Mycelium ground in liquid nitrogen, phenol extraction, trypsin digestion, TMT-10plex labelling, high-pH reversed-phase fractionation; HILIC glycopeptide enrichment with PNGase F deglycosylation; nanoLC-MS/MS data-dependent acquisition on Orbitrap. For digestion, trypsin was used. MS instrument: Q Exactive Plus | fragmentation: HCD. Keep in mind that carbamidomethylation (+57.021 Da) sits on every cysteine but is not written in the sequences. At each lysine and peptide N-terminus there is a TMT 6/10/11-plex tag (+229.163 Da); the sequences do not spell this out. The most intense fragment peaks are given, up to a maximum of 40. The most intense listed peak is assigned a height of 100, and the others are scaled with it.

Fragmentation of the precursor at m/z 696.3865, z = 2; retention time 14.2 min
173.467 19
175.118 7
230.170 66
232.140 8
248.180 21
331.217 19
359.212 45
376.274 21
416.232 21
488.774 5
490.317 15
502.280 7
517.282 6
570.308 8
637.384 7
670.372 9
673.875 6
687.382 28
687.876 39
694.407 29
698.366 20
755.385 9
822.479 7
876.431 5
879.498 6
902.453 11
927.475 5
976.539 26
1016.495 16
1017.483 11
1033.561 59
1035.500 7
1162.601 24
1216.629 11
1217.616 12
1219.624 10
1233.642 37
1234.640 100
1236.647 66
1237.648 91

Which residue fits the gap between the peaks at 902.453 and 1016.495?
The spacing comes out at 114.042. That corresponds to asparagine (N), residue mass 114.043.

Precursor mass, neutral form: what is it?
Take the m/z, subtract 1.00728, multiply what remains by 2, and you get 1390.758 Da.

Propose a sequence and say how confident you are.
EGPGQGFNK, probability 99%

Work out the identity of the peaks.
230.17 -> whole tag; 331.22 -> a_1+; 359.21 -> b_1+; 376.27 -> y_1+; 416.23 -> b_2+; 488.77 -> y_7++; 490.32 -> y_2+; 517.28 -> y_8++; 570.31 -> b_4+; 637.38 -> y_3+; 670.37 -> a_5+; 687.38 -> p-H2O++; 687.88 -> p-NH3++; 694.41 -> y_4+; 698.37 -> b_5+; 755.39 -> b_6+; 902.45 -> b_7+; 976.54 -> y_7+; 1016.50 -> b_8+; 1033.56 -> y_8+

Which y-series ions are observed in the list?
y1, y2, y3, y4, y7 and y8.